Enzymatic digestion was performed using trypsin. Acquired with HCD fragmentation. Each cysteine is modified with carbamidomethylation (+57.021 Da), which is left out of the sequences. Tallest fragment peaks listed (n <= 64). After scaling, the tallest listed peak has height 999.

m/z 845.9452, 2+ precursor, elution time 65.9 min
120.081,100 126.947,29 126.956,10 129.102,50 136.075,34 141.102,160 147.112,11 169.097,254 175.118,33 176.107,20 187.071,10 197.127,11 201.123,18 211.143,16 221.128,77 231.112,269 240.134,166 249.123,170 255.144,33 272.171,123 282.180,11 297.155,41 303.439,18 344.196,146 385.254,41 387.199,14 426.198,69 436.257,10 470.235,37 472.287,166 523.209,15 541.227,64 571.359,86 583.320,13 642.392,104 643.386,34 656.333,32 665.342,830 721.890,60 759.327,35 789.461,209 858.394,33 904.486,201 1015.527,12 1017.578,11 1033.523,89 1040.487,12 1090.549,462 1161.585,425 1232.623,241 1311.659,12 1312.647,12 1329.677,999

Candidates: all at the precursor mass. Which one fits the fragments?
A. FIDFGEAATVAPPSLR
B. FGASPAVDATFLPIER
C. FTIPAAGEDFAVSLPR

C: FTIPAAGEDFAVSLPR.

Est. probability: 99%
Ions assigned: 120.08 imm. F, 141.10 internal PA-CO, 169.10 internal PA, 175.12 y1, 187.07 internal GE, 201.12 internal SL, 211.14 internal IP, 221.13 a2, 231.11 b2-H2O, 240.13 internal PAA, 249.12 b2, 255.14 y2-NH3, 272.17 y2, 282.18 internal IPA, 297.16 internal PAAG, 344.20 b3-H2O, 385.25 y3, 426.20 internal PAAGE, 472.29 y4, 541.23 internal PAAGED, 571.36 y5, 583.32 b6-H2O, 642.39 y6, 656.33 y13-H2O++, 665.34 y13++, 721.89 y14++, 789.46 y7, 904.49 y8, 1015.53 y9-H2O, 1033.52 y9, 1090.55 y10, 1161.59 y11, 1232.62 y12, 1311.66 y13-H2O, 1312.65 y13-NH3, 1329.68 y13